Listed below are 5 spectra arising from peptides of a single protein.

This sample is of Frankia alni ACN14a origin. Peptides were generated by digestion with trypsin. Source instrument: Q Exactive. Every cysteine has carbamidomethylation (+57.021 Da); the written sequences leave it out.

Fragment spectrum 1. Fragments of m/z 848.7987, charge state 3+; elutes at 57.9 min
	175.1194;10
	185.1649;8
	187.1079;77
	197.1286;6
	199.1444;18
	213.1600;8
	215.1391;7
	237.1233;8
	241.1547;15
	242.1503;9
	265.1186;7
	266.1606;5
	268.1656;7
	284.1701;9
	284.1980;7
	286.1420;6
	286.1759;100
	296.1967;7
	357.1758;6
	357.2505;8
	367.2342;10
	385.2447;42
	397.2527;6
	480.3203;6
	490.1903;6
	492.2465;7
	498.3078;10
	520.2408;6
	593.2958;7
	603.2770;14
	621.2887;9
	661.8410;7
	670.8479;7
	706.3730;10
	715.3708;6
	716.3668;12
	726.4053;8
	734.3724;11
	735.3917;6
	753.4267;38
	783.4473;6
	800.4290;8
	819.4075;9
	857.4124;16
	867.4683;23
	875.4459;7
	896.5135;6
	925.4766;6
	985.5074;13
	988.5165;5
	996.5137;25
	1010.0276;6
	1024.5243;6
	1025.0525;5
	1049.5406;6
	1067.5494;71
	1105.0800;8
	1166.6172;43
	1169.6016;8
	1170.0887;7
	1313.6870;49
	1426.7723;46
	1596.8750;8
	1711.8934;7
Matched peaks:
m/z 284.1701: y2 +HK
m/z 397.2527: y3 +L
m/z 498.3078: y4 +T
m/z 753.4267: y7 +PSA
m/z 867.4683: y8 +N
m/z 996.5137: y9 +E
m/z 1067.5494: y10 +A
m/z 1166.6172: y11 +V
m/z 1313.6870: y12 +F
m/z 1426.7723: y13 +L
m/z 1596.8750: y15 +GI
m/z 1711.8934: y16 +D
m/z 187.1079: b2 +SV
m/z 286.1759: b3 +V
m/z 385.2447: b4 +V
m/z 266.1606: y2-H2O
m/z 1049.5406: y10-H2O
m/z 268.1656: b3-H2O
m/z 367.2342: b4-H2O
m/z 480.3203: b5-H2O
m/z 357.2505: a4
m/z 185.1649: internal VI-CO
m/z 197.1286: internal IT-H2O
m/z 199.1444: internal VV
m/z 213.1600: internal VI
m/z 215.1391: internal IT
m/z 237.1233: internal TY-CO
m/z 265.1186: internal TY
m/z 284.1980: internal GIL
m/z 286.1420: internal DGI
m/z 357.1758: internal ADGI
Plausible peptides:
1) SVVVITYADGILFVAENPSATLHK | 0.99

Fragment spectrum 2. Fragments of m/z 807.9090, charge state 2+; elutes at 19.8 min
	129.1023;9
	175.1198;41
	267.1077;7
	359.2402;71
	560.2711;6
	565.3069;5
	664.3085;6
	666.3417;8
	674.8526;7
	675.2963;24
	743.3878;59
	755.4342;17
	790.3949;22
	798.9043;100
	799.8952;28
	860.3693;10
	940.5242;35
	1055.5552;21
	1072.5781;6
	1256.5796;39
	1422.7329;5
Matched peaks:
m/z 175.1198: y1 +R
m/z 359.2402: y3 +AL
m/z 755.4342: y7
m/z 940.5242: y9 +GQ
m/z 1055.5552: y10 +D
m/z 674.8526: y12²⁺ +HR
m/z 743.3878: y13²⁺ +H
m/z 267.1077: b2 +EH
m/z 560.2711: b4 +HR
m/z 675.2963: b5 +D
m/z 860.3693: b7 +GQ
m/z 1256.5796: b11
m/z 664.3085: b12²⁺ +A
m/z 666.3417: y12-NH3²⁺
m/z 798.9043: prec-H2O²⁺
Plausible peptides:
1) EHHRDGQPLADALR | 0.99

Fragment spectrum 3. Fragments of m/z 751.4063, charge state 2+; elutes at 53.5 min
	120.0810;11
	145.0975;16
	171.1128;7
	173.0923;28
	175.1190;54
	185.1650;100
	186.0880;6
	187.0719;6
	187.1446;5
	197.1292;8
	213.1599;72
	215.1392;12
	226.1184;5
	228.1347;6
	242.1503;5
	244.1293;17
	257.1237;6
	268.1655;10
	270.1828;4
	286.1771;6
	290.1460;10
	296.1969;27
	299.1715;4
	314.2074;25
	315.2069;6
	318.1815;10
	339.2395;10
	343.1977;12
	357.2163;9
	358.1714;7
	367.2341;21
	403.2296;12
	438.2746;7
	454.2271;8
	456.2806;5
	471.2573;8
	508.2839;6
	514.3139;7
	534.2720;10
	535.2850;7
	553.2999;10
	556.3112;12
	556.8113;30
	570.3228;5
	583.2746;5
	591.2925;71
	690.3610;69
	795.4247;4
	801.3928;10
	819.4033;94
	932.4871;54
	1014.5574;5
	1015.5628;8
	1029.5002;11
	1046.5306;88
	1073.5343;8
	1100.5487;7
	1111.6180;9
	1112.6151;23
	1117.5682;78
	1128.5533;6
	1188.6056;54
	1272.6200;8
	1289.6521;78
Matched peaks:
m/z 175.1190: y1 +R
m/z 290.1460: y2 +D
m/z 403.2296: y3 +L
m/z 534.2720: y4 +M
m/z 591.2925: y5 +G
m/z 690.3610: y6 +V
m/z 819.4033: y7 +E
m/z 932.4871: y8 +L
m/z 1046.5306: y9 +N
m/z 1117.5682: y10 +A
m/z 1188.6056: y11 +A
m/z 1289.6521: y12 +T
m/z 213.1599: b2 +VL
m/z 314.2074: b3 +T
m/z 456.2806: b5 +AA
m/z 570.3228: b6 +N
m/z 801.3928: y7-H2O
m/z 1029.5002: y9-NH3
m/z 1100.5487: y10-NH3
m/z 1272.6200: y12-NH3
m/z 296.1969: b3-H2O
m/z 367.2341: b4-H2O
m/z 438.2746: b5-H2O
m/z 553.2999: b6-NH3
m/z 795.4247: b8-NH3
m/z 185.1650: a2
m/z 145.0975: internal TA-CO
m/z 173.0923: internal TA
m/z 186.0880: internal AN
m/z 187.1446: internal LT-CO
m/z 197.1292: internal LT-H2O
m/z 215.1392: internal LT
m/z 226.1184: internal TAA-H2O
m/z 228.1347: internal NL
m/z 244.1293: internal TAA
m/z 257.1237: internal AAN
m/z 268.1655: internal LTA-H2O
m/z 286.1771: internal LTA
m/z 299.1715: internal ANL
m/z 357.2163: internal LTAA
m/z 358.1714: internal TAAN
Plausible peptides:
1) VLTAANLEVGMLDR | 0.99

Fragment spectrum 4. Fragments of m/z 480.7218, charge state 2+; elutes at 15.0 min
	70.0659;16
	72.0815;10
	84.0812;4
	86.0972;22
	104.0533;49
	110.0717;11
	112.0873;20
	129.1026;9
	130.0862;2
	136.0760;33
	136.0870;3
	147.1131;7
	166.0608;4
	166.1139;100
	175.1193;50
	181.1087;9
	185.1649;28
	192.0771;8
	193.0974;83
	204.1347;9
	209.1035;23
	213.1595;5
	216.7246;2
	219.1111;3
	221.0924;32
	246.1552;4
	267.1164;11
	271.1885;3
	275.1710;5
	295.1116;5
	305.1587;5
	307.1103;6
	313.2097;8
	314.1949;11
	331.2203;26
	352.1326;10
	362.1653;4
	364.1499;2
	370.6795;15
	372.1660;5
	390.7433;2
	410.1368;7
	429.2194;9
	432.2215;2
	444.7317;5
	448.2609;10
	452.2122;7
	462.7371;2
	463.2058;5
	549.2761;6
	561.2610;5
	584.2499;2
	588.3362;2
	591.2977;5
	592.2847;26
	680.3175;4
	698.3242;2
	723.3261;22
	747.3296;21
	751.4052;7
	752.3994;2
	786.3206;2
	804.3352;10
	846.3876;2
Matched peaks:
m/z 175.1193: y1 +R
m/z 331.2203: y2 +R
m/z 305.1587: y4²⁺ +YD
m/z 370.6795: y5²⁺ +M
m/z 452.2122: y6²⁺ +Y
m/z 221.0924: b2 +GY
m/z 352.1326: b3 +M
m/z 786.3206: b6 +YDR
m/z 313.2097: y2-H2O
m/z 314.1949: y2-NH3
m/z 429.2194: y3-NH3
m/z 591.2977: y4-H2O
m/z 592.2847: y4-NH3
m/z 723.3261: y5-NH3
m/z 362.1653: y5-NH3²⁺
m/z 193.0974: a2
m/z 267.1164: internal YM-CO
m/z 295.1116: internal YM
m/z 410.1368: internal MYD
m/z 104.0533: imm(M)
m/z 112.0873: imm(R-NH3)
m/z 136.0760: imm(Y)
Plausible peptides:
1) GYMYDRR | 0.99

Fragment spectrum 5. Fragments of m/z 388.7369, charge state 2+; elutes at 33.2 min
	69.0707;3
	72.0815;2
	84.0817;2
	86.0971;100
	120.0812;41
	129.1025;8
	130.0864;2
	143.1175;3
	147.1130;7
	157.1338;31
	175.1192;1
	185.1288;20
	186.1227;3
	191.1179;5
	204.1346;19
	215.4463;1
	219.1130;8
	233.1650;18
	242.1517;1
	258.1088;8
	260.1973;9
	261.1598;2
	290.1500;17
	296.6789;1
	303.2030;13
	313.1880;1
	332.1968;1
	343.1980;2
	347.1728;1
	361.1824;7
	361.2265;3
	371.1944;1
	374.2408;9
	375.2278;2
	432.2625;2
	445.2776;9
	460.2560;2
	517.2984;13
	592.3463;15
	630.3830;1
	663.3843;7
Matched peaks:
m/z 147.1130: y1 +K
m/z 204.1346: y2 +G
m/z 303.2030: y3 +V
m/z 374.2408: y4 +A
m/z 445.2776: y5 +A
m/z 592.3463: y6 +F
m/z 296.6789: y6²⁺
m/z 663.3843: y7 +A
m/z 185.1288: b2 +IA
m/z 332.1968: b3 +F
m/z 129.1025: y1-H2O
m/z 130.0864: y1-NH3
m/z 186.1227: y2-H2O
m/z 157.1338: a2
m/z 191.1179: internal AF-CO
m/z 219.1130: internal AF
m/z 242.1517: internal AAV
m/z 290.1500: internal AFA
m/z 72.0815: imm(V)
m/z 84.0817: imm(K-NH3)
m/z 86.0971: imm(L/I)
m/z 120.0812: imm(F)
Plausible peptides:
1) IAFAAVGK | 0.99

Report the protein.
Proteasome subunit alpha (prcA, Q0RLT6).

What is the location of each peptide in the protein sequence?
SVVVITYADGILFVAENPSATLHK (30-53), IAFAAVGK (61-68), GYMYDRR (87-93), EHHRDGQPLADALR (168-181), VLTAANLEVGMLDR (202-215).

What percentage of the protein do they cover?
covered=67; length=241 residues; coverage=28%